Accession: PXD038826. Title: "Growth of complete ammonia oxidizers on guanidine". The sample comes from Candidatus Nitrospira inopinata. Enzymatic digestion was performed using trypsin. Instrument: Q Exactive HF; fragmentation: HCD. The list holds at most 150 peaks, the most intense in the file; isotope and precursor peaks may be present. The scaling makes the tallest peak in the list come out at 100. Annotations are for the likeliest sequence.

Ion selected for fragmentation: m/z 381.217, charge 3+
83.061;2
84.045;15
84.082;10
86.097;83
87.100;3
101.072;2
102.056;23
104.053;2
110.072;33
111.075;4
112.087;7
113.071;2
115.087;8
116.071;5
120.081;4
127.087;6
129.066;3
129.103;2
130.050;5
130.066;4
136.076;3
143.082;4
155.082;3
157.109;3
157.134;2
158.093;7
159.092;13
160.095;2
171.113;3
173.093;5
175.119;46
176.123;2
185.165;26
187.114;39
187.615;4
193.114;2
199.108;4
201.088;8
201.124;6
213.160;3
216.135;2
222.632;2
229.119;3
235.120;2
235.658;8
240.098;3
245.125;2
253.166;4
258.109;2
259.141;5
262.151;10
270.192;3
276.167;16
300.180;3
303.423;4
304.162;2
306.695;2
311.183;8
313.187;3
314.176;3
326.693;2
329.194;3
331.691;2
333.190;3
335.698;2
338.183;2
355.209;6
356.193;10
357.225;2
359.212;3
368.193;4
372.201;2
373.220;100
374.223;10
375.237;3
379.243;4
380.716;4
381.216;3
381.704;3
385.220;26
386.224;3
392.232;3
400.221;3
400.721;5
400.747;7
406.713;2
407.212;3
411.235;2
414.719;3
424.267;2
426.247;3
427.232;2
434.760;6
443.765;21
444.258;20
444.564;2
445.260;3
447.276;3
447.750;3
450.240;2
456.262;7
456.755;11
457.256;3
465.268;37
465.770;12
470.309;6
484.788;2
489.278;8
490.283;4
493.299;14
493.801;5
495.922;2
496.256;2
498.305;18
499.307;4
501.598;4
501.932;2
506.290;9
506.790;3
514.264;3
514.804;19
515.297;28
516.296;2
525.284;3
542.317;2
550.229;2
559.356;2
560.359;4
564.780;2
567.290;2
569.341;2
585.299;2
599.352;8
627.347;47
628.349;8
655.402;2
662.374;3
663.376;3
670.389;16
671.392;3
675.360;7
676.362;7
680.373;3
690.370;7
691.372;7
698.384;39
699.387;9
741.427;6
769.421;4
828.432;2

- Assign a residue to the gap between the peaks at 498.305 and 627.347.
  Difference 129.042, in line with glutamate (E) (residue mass 129.043).

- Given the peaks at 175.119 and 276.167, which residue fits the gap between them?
  The spacing of 101.048 matches threonine (T), whose residue mass is 101.048.

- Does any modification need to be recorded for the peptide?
  The answer is no.

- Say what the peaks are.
  y1+ at 175.119 | y2+ at 276.167 | y3+ at 373.220 | y3++ at 187.114 | y4+ at 444.258 | y4++ at 222.632 | y5+ at 515.297 | b2+ at 270.192 | b3+ at 385.220 | b3++ at 193.114 | b4+ at 498.305 | b5+ at 627.347 | b5++ at 314.176 | b6+ at 698.384 | b7+ at 769.421 | y1-H2O+ at 157.109 | y1-NH3+ at 158.093 | y2-NH3+ at 259.141 | y3-H2O+ at 355.209 | y3-NH3+ at 356.193 | y4-H2O+ at 426.247 | y4-NH3+ at 427.232 | b2-NH3+ at 253.166 | b2-NH3++ at 127.087 | b3-NH3+ at 368.193 | b6-H2O+ at 680.373 | a3+ at 357.225 | a4+ at 470.309 | a5+ at 599.352 | a6+ at 670.389 | a7+ at 741.427 | prec+++ at 381.216 | internal AA-CO at 115.087 | internal AA at 143.082 | internal PT-CO at 171.113 | internal EA-CO at 173.093 | internal PT at 199.108 | internal EA at 201.088 | internal DL-CO at 201.124 | internal DL at 229.119 | internal RDLE at 514.264 | Imm-E-H2O at 84.045 | Imm-L/I at 86.097 | Imm-E at 102.056 | Imm-R-NH3 at 112.087 | Imm-L/I isotope at 87.100 | y1+ isotope at 176.123 | y3++ isotope at 187.615 | y3+ isotope at 374.223 | b3+ isotope at 386.224 | y4+ isotope at 445.260 | b4+ isotope at 499.307 | y5+ isotope at 516.296 | b5+ isotope at 628.349 | a6+ isotope at 671.392 | b6+ isotope at 699.387

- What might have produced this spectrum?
  LRDLEAAPTR (secure)